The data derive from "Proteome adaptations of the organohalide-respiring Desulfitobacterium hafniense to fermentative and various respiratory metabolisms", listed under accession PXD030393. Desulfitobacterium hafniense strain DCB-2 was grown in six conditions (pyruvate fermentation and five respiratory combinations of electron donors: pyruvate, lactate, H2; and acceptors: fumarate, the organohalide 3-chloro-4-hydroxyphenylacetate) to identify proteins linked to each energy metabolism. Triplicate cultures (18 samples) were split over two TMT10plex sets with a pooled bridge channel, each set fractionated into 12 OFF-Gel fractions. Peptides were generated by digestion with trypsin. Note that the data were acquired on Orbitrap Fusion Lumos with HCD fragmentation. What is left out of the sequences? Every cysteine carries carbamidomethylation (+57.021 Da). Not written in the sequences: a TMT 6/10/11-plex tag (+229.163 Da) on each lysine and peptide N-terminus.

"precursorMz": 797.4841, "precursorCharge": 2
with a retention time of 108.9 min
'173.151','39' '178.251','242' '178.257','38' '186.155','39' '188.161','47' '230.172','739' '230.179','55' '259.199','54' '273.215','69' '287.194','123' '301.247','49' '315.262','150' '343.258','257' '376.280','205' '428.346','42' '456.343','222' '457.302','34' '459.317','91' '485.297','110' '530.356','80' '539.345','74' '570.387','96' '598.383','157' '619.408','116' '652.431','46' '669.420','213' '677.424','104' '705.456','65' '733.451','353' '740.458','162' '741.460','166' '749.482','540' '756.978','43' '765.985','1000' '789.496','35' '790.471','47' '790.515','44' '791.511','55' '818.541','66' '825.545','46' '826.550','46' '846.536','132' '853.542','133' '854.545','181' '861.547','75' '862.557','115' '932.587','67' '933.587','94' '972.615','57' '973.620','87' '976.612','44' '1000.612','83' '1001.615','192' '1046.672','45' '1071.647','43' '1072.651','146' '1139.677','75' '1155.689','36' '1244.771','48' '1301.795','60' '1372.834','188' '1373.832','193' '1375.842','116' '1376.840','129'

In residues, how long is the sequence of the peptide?
It has 11 residues.

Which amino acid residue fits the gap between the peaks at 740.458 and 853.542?
Subtraction gives 113.084, which matches the residue mass of leucine or isoleucine (L/I) (113.084).

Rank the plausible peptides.
1. GPTLAALFAM[Oxidation]K	99%

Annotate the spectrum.
376.280 = y1, 287.194 = b1, 485.297 = b3, 598.383 = b4, 669.420 = b5, 740.458 = b6, 853.542 = b7, 1000.612 = b8, 1071.647 = b9, 459.317 = y2-CH4SO, 530.356 = y3-CH4SO, 677.424 = y4-CH4SO, 790.515 = y5-CH4SO, 861.547 = y6-CH4SO, 932.587 = y7-CH4SO, 259.199 = a1, 457.302 = a3, 570.387 = a4, 825.545 = a7, 972.615 = a8, 230.172 = intact tag, 826.550 = a7 M+1

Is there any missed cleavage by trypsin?
No missed sites.